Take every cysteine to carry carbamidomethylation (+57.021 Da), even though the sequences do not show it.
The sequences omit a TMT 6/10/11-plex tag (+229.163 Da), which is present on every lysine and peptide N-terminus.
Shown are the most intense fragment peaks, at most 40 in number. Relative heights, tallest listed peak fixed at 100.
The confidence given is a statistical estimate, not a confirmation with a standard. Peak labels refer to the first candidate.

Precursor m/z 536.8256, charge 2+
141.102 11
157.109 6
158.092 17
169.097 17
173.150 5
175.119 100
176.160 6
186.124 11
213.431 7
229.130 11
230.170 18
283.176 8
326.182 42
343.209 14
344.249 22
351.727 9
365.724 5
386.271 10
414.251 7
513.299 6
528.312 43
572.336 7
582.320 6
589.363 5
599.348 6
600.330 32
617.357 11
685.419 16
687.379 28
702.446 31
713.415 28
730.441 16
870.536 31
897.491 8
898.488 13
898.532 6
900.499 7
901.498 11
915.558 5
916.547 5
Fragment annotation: 175.12 is y1 +R | 343.21 is y3 +PA | 687.38 is y7 | 386.27 is b1 +R | 617.36 is b4 +GSS | 730.44 is b5 +L | 365.72 is b5 2+ | 414.25 is b6 2+ +P | 898.53 is b7 +A | 157.11 is y1-H2O | 158.09 is y1-NH3 | 229.13 is y2-NH3 | 326.18 is y3-NH3 | 513.30 is b3-NH3 | 599.35 is b4-H2O | 600.33 is b4-NH3 | 713.42 is b5-NH3 | 589.36 is a4 | 702.45 is a5 | 870.54 is a7 | 528.31 is p-NH3 2+ | 141.10 is int. PA-CO | 169.10 is int. PA | 230.17 is intact tag
Suggested sequence: RGSSLPAR (prob. 0.99)
Modifications: only the fixed ones | Precursor error: +1.4 ppm | Intensity explained: 77% | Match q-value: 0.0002 | Precursor neutral mass: 1071.637 Da | Residues whose order the peaks leave open: G2-S4

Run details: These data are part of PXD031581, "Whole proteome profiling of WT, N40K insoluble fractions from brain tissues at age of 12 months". Sample: Mus musculus. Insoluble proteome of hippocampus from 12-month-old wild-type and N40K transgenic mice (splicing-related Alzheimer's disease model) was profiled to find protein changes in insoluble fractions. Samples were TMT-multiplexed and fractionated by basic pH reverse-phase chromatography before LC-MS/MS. Cleaved with trypsin. Fragmentation by HCD; spectra measured on Q Exactive HF.